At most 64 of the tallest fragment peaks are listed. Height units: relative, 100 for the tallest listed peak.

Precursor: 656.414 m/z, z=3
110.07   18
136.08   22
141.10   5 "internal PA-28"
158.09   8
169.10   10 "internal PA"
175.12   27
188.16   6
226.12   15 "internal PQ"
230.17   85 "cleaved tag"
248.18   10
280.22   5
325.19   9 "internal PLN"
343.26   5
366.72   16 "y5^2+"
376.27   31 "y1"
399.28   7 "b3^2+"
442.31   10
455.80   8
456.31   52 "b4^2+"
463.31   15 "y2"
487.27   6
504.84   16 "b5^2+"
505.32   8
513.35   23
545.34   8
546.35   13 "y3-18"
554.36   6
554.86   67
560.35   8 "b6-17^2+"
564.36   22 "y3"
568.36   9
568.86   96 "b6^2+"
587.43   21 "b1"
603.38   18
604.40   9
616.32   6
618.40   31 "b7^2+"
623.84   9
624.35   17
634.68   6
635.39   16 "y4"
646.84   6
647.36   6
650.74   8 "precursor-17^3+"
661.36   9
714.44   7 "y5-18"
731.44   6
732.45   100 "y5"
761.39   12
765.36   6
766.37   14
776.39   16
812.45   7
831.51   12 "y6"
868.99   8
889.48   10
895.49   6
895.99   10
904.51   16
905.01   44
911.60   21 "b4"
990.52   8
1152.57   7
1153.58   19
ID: [TMT6plex]-K[TMT6plex]PLNPQVPATSK[TMT6plex]
How sure: near certain, 99%
Elemental formula: C81[13C]12H158N19[15N]3O23
Calculated monoisotopic mass: 1966.2184 Da
Matched intensity: 54%
Cleavages seen: 10 of 11
Protein: Chromosome 1 open reading frame, human C3orf52 (C1H3ORF52, A0A8V0XD72)
Residues: 48-59
Species: Gallus gallus
Neutral mass: 1966.220 Da
Residues the ladder does not order: P2-L3

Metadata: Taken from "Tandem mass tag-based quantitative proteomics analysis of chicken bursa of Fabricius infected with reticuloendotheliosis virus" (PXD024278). Material from Gallus gallus was analysed. The sample: strain: specific-pathogen-free chicken; material: bursa of Fabricius; fraction: 5. Proteins were proteolysed with trypsin. The mass spectrometer used was Q Exactive Plus, with HCD as the fragmentation method.